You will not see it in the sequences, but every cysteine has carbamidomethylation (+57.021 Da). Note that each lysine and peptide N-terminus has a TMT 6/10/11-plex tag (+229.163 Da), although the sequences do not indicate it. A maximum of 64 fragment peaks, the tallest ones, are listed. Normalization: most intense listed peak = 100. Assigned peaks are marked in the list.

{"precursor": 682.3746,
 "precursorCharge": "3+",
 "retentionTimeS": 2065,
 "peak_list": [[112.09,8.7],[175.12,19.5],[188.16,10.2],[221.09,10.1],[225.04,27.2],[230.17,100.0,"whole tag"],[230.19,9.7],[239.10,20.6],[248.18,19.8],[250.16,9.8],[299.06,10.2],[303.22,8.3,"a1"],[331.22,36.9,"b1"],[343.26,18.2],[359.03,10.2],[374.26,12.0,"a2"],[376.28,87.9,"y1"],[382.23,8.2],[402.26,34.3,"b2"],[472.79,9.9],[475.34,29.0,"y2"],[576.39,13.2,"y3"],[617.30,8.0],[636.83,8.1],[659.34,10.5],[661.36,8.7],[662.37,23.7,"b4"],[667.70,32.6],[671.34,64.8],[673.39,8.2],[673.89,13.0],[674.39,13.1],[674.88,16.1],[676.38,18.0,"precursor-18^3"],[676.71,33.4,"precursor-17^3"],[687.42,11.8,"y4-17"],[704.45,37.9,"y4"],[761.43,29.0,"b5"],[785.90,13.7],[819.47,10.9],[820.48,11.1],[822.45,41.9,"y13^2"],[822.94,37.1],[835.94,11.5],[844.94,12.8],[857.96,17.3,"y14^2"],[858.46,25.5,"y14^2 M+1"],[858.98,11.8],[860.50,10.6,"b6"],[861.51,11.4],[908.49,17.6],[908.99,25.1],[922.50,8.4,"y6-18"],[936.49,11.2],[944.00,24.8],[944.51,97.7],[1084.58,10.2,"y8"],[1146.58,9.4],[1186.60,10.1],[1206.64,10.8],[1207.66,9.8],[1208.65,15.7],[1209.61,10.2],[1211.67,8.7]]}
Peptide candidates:
1) TAPYVVTGSVDQTVK with a sodium ion in place of a proton (+21.982 Da); the site is not settled, 0.90
Source protein: Platelet-activating factor acetylhydrolase IB subunit beta (Pafah1b1, P63005)
Residues: 391-405
Species: Mus musculus
Measured neutral mass: 2044.102 Da

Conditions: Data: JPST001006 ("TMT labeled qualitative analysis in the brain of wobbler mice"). Organism(s): Mus musculus. Conditions of this sample: material: brain; tmt mix: wobbler and wild type; fraction: 12. Digestion enzyme: trypsin. Acquired on Q Exactive.